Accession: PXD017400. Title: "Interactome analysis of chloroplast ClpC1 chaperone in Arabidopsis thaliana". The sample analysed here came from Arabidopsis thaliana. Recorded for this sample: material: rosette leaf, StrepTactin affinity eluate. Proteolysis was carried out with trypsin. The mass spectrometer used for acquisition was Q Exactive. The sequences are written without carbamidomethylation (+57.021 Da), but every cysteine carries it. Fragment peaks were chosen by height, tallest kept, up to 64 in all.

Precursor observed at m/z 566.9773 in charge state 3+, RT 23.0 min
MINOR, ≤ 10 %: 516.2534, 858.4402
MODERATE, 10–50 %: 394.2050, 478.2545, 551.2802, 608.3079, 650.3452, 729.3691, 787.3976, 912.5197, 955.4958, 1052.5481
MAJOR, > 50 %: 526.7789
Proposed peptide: KLIEYPPAHVSTSTR
Confidence: 0.99
Other possibilities: n/a
Modified residues: none; Molecular formula: C76H123N21O23; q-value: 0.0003; Measured neutral mass: 1697.910 Da
Ions assigned:
y7^2	394.2050
y9^2	478.2545
y10^2	526.7789
y5	551.2802
y11^2	608.3079
y6	650.3452
y13^2	729.3691
y7	787.3976
y8	858.4402
b8	912.5197
y9	955.4958
y10	1052.5481